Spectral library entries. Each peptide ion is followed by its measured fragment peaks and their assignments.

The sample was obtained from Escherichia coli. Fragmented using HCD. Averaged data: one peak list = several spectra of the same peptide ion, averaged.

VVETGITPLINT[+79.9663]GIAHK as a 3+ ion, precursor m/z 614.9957
BEGIN PEAKS
(171.149) 999 <a2>
(199.144) 418 <b2>
(1045.616) 361 <y10-H3PO4>
(1143.593) 343 <y10>
(572.300) 231 <y10^2>
(722.395) 215 <y7-H3PO4>
(355.197) 186
(525.315) 164 <y5>
(484.240) 148
(523.311) 145 <y10-H3PO4^2>
(373.208) 130 <internal TGIT>
(143.118) 128 <internal GI-CO>
(129.102) 127 <y1-H2O>
(211.144) 115 <internal PL>
(183.149) 111 <internal PL-CO>
(147.113) 110 <y1>
(835.479) 108 <y8-H3PO4>
(288.119) 107 <internal ETG>
(933.455) 104 <y8>
(608.352) 103 <y6-H3PO4>
(1146.664) 100 <y11-H3PO4>
(820.371) 93 <y7>
(622.824) 92 <y11^2>
(229.118) 85 <internal VE>
(171.113) 84 <internal GI>
(195.077) 84
(284.172) 78 <y2>
(573.835) 78 <y11-H3PO4^2>
(201.123) 77 <internal VE-CO>
(215.139) 75 <internal IT>
(270.108) 74 <internal ETG-H2O>
(254.150) 73
(213.087) 73 <internal ET-H2O>
(1244.640) 69 <y11>
(175.119) 65
(130.086) 62 <y1-NH3>
(328.186) 60 <b3>
(466.229) 55
(948.563) 55 <y9-H3PO4>
(231.098) 55 <internal ET>
END PEAKS
Confidence: 0.99